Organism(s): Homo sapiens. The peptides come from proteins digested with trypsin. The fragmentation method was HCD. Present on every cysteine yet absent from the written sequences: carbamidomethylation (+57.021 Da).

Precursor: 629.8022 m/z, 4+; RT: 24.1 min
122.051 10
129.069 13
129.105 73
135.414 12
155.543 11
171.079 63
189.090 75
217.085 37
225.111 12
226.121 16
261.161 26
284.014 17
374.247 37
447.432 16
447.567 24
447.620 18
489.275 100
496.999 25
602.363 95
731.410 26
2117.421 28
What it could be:
1) TDGTEEKHKKEEEDEELDLNK: 0.90
PTMs: none
Chemical formula: C103H166N28O45
Monoisotopic mass: 2515.1562 Da
Error: +9.3 ppm
Share of listed intensity explained: 64%
Bond coverage: 6 of 20
Protein match: Wings apart-like protein homolog (WAPL, Q7Z5K2)
Position in protein: 1087-1107
Residues whose order the peaks leave open: T1-D2, G3-E15, N20-K21
Assignments: y2 261.161, y3 374.247, y4 489.275, y5 602.363, y6 731.410, b2 217.085, y1-H2O 129.105, a2 189.090